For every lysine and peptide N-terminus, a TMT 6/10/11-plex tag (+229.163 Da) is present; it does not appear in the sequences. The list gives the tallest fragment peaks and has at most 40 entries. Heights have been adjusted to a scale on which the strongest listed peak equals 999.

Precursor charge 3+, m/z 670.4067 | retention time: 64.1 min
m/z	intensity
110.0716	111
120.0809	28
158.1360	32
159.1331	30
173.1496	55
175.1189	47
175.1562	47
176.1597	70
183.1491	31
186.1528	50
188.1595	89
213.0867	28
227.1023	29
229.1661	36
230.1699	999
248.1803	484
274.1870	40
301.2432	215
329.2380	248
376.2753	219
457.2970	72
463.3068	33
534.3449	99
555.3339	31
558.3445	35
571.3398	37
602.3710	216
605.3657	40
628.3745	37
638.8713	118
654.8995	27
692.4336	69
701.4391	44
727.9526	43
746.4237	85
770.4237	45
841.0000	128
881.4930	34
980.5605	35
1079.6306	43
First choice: VPEAPKEVVPEK (prob. 0.99)
Mods: only the fixed ones
Precursor error: -9.7 ppm
Backbone bonds with an ion: 7 of 11
Taxon: Equus caballus
Neutral mass: 2008.198 Da
Residues whose order the peaks leave open: P2-E3, P5-E7, P10-E11
Peak identities:
110.0716	111	none
120.0809	28	none
158.1360	32	none
159.1331	30	none
173.1496	55	none
175.1189	47	none
175.1562	47	none
176.1597	70	none
183.1491	31	none
186.1528	50	none
188.1595	89	none
213.0867	28	none
227.1023	29	none
229.1661	36	none
230.1699	999	intact tag
248.1803	484	none
274.1870	40	none
301.2432	215	a1
329.2380	248	b1
376.2753	219	y1
457.2970	72	none
463.3068	33	none
534.3449	99	none
555.3339	31	b3
558.3445	35	none
571.3398	37	none
602.3710	216	y3
605.3657	40	b7^2
628.3745	37	none
638.8713	118	none
654.8995	27	b8^2
692.4336	69	y8^2
701.4391	44	y4
727.9526	43	y9^2
746.4237	85	none
770.4237	45	none
841.0000	128	y11^2
881.4930	34	internal-PEAPKE
980.5605	35	none
1079.6306	43	none

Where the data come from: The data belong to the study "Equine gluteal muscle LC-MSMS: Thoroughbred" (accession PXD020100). Origin (species): Equus caballus. The sample: strain: Thoroughbred; material: gluteus medius muscle; mixed groups: 5 RER-susceptible and 5 control horses in one TMT11 multiplex. Protease for the digest: trypsin. The instrument was Q Exactive HF.